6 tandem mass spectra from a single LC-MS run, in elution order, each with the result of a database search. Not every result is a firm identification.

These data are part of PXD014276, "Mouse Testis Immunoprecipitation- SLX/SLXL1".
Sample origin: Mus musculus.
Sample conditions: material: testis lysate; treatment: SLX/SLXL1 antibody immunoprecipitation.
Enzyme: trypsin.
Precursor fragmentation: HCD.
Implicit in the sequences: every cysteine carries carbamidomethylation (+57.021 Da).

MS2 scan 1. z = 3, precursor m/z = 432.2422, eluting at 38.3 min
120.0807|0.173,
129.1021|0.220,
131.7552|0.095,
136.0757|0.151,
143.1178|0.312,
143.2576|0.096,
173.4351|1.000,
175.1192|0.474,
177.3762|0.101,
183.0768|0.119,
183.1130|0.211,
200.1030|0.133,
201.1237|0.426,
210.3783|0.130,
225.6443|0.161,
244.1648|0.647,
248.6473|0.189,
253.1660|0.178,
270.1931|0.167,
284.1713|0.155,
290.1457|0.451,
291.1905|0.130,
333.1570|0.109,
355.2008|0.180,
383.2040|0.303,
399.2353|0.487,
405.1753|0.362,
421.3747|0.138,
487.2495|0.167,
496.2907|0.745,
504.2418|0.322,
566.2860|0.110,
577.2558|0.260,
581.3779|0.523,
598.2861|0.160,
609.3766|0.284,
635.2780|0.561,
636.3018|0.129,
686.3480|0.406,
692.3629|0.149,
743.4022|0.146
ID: LREPIAQDQPK, probability 99%
Mods: none
Molecular formula: C56H95N17O18
Monoisotopic mass: 1293.7041 Da
Fragment matches:
244.1648  y2
487.2495  y4
686.3480  y6
270.1931  b2
399.2353  b3
496.2907  b4
248.6473  b4++
609.3766  b5
129.1021  y1-H2O
355.2008  y3-NH3
598.2861  y5-NH3
253.1660  b2-NH3
566.2860  b10-NH3++
581.3779  a5
383.2040  internal REP

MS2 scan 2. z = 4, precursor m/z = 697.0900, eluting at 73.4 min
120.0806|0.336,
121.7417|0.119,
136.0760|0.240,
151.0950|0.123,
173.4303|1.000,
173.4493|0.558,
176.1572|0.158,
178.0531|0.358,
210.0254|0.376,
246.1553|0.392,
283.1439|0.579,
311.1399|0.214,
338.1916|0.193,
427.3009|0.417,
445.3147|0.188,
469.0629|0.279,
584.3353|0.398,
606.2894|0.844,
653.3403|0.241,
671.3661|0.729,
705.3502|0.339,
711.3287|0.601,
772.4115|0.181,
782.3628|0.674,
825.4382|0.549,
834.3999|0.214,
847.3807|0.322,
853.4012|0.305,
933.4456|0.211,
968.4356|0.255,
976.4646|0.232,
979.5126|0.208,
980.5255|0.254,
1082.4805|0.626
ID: RGWLASPGPGISQEEKEEEVGSTDAR, probability 90%
Mods: none
Molecular formula: C117H185N35O44
Monoisotopic mass: 2784.3315 Da
Fragment matches:
246.1553  y2
606.2894  y6
705.3502  y7
834.3999  y8
847.3807  y15++
584.3353  b5
671.3661  b6
825.4382  b8
979.5126  b10
976.4646  b18++
653.3403  b6-H2O

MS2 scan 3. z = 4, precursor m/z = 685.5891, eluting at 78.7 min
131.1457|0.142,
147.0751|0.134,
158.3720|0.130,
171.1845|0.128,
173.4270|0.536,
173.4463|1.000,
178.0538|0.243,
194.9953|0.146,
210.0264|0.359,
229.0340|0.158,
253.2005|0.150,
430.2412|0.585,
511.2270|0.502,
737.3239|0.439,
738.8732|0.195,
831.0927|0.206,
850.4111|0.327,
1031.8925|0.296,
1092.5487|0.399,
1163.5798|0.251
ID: HTSANPELPSQTEAIAPLAHEDPSAR, probability 90%
Mods: none
Molecular formula: C116H183N35O42
Monoisotopic mass: 2738.3260 Da
Fragment matches:
430.2412  y4
1092.5487  y10
1163.5798  y11
738.8732  y14++
511.2270  b5
737.3239  b7
850.4111  b8

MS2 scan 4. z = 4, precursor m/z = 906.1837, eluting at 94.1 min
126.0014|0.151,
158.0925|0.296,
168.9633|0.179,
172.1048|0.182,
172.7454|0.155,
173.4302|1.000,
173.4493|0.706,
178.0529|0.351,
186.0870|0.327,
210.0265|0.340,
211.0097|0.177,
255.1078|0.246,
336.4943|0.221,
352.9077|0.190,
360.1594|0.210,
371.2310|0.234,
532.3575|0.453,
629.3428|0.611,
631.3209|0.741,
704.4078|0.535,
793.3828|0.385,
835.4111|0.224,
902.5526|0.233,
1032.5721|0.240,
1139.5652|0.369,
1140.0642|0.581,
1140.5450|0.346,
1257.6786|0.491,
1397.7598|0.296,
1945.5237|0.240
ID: NASELDLMEVQNPVTHDDGNANPEEVVGDTRKK, probability 60%
Fragment matches:
532.3575  y4
704.4078  y6
902.5526  y8
1257.6786  y11
629.3428  y11++
1139.5652  y21++
186.0870  b2
255.1078  b3-H2O
158.0925  a2
360.1594  internal DLM
1140.0642  y21++ iso1

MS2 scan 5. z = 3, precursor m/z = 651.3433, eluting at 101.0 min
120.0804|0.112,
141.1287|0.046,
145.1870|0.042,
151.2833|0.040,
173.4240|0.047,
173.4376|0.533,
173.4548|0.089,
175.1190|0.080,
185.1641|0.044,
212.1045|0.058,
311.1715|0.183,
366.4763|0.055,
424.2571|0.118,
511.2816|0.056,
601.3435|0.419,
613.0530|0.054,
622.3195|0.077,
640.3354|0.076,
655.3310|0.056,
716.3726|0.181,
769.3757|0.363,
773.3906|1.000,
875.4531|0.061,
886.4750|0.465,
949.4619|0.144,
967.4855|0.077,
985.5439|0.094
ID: NPVLSEEPTVLGDGQQLR, probability 98%
Mods: none
Molecular formula: C83H138N24O30
Monoisotopic mass: 1951.0011 Da
Fragment matches:
175.1190  y1
601.3435  y5
716.3726  y6
773.3906  y7
886.4750  y8
985.5439  y9
212.1045  b2
311.1715  b3
424.2571  b4
511.2816  b5
640.3354  b6
769.3757  b7
967.4855  b9
622.3195  b6-H2O
949.4619  b9-H2O
655.3310  internal PVLSEE

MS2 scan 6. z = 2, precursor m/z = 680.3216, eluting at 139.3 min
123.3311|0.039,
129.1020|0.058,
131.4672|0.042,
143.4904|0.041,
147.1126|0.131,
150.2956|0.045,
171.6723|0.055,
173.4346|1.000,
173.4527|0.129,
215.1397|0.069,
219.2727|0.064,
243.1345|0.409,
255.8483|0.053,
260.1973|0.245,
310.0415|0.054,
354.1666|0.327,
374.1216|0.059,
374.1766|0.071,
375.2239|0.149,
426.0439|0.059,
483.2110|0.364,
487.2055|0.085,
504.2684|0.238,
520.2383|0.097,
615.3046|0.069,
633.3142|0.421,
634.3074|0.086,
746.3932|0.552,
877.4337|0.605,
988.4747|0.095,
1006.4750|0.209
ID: (-17.03)-QELEMLEEDLK, probability 99%
Mods: cyclisation to pyroglutamate on the N-terminus
Molecular formula: C58H94N12O23S
Monoisotopic mass: 1358.6275 Da
Fragment matches:
147.1126  y1
260.1973  y2
375.2239  y3
504.2684  y4
633.3142  y5
746.3932  y6
877.4337  y7
1006.4750  y8
354.1666  b3
483.2110  b4
129.1020  y1-H2O
615.3046  y5-H2O
988.4747  y8-H2O
215.1397  internal EL-CO
243.1345  internal EL
374.1216  internal EED
374.1766  internal LEM
487.2055  internal LEED